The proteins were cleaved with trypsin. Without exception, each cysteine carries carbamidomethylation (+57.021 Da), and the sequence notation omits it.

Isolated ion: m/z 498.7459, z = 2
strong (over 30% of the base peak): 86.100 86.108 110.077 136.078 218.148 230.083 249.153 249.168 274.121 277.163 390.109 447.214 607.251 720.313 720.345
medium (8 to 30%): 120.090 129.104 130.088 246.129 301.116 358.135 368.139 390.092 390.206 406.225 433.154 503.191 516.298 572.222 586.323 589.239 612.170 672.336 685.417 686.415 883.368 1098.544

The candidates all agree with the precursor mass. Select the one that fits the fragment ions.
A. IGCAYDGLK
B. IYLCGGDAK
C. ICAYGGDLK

B, namely IYLCGGDAK. Matches (b and y ions) = 0 for A, 5 for B and 1 for C.

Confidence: firm, 99%
Ion assignments:
y1-H2O+	129.10
y1-NH3+	130.09
imm(Y)	136.08
y2+	218.15
int GGDA	301.12
int CGGD	390.11
y4+	390.21
y5+	447.21
y6-H2O+	589.24
y6+	607.25
y7+	720.35